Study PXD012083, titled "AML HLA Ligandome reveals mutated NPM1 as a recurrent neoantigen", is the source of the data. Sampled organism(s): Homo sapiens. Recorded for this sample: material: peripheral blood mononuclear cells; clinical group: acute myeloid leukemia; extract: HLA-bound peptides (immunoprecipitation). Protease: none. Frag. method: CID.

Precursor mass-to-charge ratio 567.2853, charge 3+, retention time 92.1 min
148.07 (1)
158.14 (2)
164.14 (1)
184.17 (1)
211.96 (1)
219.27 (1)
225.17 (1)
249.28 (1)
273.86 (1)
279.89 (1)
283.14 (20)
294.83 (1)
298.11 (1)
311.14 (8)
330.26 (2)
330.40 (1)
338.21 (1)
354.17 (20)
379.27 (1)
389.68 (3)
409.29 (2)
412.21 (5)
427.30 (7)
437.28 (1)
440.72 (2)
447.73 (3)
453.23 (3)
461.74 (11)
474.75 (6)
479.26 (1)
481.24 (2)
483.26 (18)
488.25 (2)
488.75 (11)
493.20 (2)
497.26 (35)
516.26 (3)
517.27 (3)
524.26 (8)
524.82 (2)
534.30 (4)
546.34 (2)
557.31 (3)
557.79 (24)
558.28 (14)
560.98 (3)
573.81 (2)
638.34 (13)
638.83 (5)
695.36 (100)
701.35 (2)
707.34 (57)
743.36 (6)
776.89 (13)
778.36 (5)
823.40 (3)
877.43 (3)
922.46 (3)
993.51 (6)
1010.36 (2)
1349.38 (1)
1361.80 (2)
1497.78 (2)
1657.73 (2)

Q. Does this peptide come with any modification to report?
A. Modifications to report: none.

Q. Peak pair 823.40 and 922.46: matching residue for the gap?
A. The residue matching the gap of 99.06 is valine (V), residue mass 99.07.

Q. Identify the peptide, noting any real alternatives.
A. FYNELRVAPEEHPV (98%)

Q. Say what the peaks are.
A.
mz,ion
481.24,y4
707.34,y6
354.17,y6²⁺
778.36,y7
389.68,y7²⁺
877.43,y8
517.27,y9²⁺
573.81,y10²⁺
638.34,y11²⁺
695.36,y12²⁺
776.89,y13²⁺
311.14,b2
823.40,b6
412.21,b6²⁺
922.46,b7
461.74,b7²⁺
993.51,b8
497.26,b8²⁺
743.36,b12²⁺
453.23,b7-NH3²⁺
488.25,b8-H2O²⁺
488.75,b8-NH3²⁺
283.14,a2
493.20,PEEH internal

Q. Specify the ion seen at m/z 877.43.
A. mz=877.43; ion=y8; description=the last 8 residues (VAPEEHPV), charge 1+